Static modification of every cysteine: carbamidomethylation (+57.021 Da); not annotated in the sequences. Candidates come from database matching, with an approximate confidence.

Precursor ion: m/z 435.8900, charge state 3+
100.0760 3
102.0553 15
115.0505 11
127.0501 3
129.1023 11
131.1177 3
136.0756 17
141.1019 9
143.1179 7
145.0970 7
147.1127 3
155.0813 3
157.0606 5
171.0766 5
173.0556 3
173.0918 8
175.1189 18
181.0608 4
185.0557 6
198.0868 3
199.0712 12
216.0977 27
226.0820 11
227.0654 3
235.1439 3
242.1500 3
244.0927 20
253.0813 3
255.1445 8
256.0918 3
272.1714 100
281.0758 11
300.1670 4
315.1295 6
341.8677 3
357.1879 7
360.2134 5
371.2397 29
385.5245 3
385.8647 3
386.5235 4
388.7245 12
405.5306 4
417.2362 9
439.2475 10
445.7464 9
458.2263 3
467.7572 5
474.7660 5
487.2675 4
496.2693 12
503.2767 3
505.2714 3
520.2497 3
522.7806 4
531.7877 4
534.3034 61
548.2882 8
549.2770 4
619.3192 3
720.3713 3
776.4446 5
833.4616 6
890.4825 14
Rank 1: NEATGGK[+114.0429]YVPR (0.99)
Monoisotopic mass: 1304.6473 Da
Cleavage: one end was not made by the enzyme
Matched peaks: {"Imm-E": 102.0553, "int GG": 115.0505, "Imm-Y": 136.0756, "int AT-CO": 145.0970, "int AT-H2O": 155.0813, "int AT": 173.0918, "y1+": 175.1189, "a2+": 216.0977, "b2-H2O+": 226.0820, "b2-NH3+": 227.0654, "b2+": 244.0927, "y2-NH3+": 255.1445, "y2+": 272.1714, "int GK[+114.0429]": 300.1670, "b3+": 315.1295, "int GGK[+114.0429]": 357.1879, "y3+": 371.2397, "y5++": 388.7245, "y6++": 417.2362, "y7++": 445.7464, "y8-H2O++": 487.2675, "y8++": 496.2693, "int GGK[+114.0429]Y": 520.2497, "y9-H2O++": 522.7806, "y9++": 531.7877, "y4+": 534.3034, "y5+": 776.4446, "y6+": 833.4616, "y7+": 890.4825}

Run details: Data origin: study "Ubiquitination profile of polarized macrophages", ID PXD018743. The sample analysed here came from Mus musculus. Experimental condition: material: macrophages; treatment: lipopolysaccharide; extract: K-ε-GG ubiquitin remnant peptide enrichment. The protein sample was treated with trypsin for digestion. MS/MS on Q Exactive, fragmentation by HCD.